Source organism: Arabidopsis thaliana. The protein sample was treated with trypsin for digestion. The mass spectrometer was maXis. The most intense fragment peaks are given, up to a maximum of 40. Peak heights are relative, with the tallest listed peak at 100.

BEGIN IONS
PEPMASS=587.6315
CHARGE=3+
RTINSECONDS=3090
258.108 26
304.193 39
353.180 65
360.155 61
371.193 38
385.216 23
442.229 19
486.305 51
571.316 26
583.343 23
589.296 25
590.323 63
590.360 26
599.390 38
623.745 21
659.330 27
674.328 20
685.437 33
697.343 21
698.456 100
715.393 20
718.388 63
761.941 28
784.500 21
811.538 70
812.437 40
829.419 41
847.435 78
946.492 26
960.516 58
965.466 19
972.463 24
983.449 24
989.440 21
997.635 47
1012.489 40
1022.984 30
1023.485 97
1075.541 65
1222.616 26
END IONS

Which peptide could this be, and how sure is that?
1. EQIAPFDIEFSVTHK (99%)

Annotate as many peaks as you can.
258.11 (b2), 353.18 (b3-H2O), 360.16 (internal PFD), 371.19 (b3), 385.22 (y3), 442.23 (b4), 571.32 (y5), 718.39 (y6), 829.42 (y7-H2O), 847.44 (y7), 960.52 (y8), 1075.54 (y9), 1222.62 (y10)

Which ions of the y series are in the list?
y3, y5, y6, y7, y8, y9 and y10.

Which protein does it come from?
Conserved oligomeric Golgi complex subunit 3 (COG3, F4HQ84), residues 574 to 588; it is shared, with other genes numbering 2.

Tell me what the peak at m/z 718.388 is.
The peak at m/z 718.388 is assigned to y6, which represents the last 6 residues (FSVTHK), charge 1+.